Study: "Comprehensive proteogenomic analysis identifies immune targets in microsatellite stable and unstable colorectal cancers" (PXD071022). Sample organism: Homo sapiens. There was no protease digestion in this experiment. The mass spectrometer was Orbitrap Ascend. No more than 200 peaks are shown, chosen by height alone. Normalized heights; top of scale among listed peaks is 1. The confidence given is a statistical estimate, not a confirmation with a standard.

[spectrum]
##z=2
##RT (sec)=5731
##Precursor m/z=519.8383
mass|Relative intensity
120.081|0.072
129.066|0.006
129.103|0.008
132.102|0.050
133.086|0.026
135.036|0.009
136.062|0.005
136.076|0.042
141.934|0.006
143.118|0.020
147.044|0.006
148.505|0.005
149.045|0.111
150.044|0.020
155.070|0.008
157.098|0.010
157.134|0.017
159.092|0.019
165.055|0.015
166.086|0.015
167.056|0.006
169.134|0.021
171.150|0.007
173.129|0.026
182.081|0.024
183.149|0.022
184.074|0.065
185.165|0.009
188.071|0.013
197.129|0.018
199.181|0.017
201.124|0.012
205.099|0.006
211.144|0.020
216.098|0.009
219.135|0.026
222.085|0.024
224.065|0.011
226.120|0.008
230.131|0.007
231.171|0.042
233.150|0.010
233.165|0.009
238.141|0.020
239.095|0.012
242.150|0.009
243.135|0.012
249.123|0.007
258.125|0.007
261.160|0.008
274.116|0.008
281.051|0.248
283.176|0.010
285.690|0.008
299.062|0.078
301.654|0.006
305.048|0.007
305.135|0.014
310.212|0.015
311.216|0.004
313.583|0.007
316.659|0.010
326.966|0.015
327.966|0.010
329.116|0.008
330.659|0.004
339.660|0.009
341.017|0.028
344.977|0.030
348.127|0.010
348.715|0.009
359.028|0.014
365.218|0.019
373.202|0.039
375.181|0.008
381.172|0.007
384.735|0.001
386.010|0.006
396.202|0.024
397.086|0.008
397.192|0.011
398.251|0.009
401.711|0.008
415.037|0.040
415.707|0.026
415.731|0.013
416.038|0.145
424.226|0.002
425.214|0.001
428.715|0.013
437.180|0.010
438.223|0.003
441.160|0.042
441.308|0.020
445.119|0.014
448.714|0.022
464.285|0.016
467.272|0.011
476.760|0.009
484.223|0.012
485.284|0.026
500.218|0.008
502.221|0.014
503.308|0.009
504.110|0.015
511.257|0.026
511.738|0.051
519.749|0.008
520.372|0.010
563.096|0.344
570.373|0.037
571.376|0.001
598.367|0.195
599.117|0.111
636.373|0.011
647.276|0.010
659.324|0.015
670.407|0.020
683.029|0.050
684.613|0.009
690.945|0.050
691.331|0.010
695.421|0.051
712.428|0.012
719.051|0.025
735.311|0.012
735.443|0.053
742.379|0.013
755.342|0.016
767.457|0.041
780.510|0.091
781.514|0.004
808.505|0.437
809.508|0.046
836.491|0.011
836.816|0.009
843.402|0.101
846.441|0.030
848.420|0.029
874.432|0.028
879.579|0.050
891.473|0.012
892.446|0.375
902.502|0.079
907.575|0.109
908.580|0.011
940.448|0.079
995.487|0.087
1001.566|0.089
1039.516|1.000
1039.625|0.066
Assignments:
808.505 → b7
598.367 → b5
907.575 → b8
780.510 → a7
695.421 → b6
132.102 → y1
879.579 → a8
809.508 → b7 13C
231.171 → y2
570.373 → a5
485.284 → b4
441.308 → y4
467.272 → b4-H2O
908.580 → b8 13C
398.251 → b3
781.514 → a7 13C
571.376 → a5 13C
Best hit: RIQSIPLVI (confidence 0.99)
Mods: none
Mass error: +2.2 ppm
Explained intensity: 20%
Backbone bonds with an ion: 6 of 8
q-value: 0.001
Taxon: Homo sapiens
Measured neutral mass: 1037.662 Da